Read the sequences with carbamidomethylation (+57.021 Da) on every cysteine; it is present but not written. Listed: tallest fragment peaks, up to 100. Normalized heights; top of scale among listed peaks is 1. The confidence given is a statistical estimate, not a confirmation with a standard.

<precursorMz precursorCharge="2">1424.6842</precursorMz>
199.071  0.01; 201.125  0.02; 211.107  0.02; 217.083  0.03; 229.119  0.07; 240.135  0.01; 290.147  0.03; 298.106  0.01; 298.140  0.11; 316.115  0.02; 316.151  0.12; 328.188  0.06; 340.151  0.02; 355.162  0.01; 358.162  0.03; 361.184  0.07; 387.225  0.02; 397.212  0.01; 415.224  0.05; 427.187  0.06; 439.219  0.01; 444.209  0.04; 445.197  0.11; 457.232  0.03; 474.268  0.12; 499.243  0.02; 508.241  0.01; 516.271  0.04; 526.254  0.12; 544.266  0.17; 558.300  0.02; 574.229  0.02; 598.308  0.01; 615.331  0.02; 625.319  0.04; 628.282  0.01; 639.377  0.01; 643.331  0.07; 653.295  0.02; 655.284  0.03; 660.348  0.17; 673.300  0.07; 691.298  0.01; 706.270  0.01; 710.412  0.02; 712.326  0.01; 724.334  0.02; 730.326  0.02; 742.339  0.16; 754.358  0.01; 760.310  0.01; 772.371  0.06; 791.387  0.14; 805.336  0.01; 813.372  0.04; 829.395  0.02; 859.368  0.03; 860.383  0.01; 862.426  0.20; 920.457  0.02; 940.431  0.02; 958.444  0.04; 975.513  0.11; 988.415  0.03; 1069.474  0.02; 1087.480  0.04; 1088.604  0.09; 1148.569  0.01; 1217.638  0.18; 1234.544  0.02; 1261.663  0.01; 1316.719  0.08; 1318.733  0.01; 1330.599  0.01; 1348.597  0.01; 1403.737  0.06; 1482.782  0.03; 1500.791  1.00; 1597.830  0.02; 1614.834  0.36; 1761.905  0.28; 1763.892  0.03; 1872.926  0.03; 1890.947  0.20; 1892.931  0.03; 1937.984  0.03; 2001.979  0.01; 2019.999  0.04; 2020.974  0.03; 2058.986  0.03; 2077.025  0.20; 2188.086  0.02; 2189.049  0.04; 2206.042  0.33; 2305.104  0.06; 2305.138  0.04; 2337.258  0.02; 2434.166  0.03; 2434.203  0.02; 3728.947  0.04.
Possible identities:
- VSEVEVEGEEFNPSVELLAMWLADR (prob. 0.98)
Calculated mass: 2847.3637 Da | Precursor mass error: -3.4 ppm | Explained intensity: 83% | Cleavages seen: 21 of 24 | Taxon: Streptomyces rimosus | Precursor neutral mass: 2847.354 Da | Stretches of unproven order: V1-E3, D24-R25
Assignments:
1500.79,y13
1614.83,y14
2206.04,y19
1761.91,y15
1890.95,y16
862.43,y7
2077.03,y18
1217.64,y10
544.27,b5
660.35,y5
791.39,y6
526.25,b5-H2O
316.15,b3
474.27,y4
445.20,internal SEVE
975.51,y8
298.14,b3-H2O
1088.60,y9
1316.72,y11
361.18,y3
229.12,internal EV
643.33,b6
1403.74,y12
772.37,b7
328.19,internal VEV
2305.10,y20
415.22,b4
2020.00,y17
516.27,a5
958.44,b9
2189.05,b20
1087.48,b10
625.32,b6-H2O
457.23,internal EVEV
1482.78,y13-H2O
2434.17,y21
2058.99,y18-H2O
1872.93,y16-H2O
217.08,internal SE
358.16,internal EVE
290.15,y2
940.43,b9-H2O
316.12,internal EGE
829.40,b8
340.15,internal EVE-H2O
201.13,internal EV-CO
1069.47,b10-H2O
387.23,a4
1234.54,b11
211.11,internal EV-H2O
199.07,internal SE-H2O
1348.60,b12
397.21,b4-H2O
639.38,internal PSVELL
298.11,internal EGE-H2O
754.36,b7-H2O
2001.98,y17-H2O

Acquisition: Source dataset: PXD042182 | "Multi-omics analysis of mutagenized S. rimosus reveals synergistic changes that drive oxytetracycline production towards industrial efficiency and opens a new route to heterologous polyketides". The sample was taken from Streptomyces rimosus subsp. rimosus. Protease used: trypsin. Run on Q Exactive HF. The software merged each recognised isotope cluster into one peak at charge 1.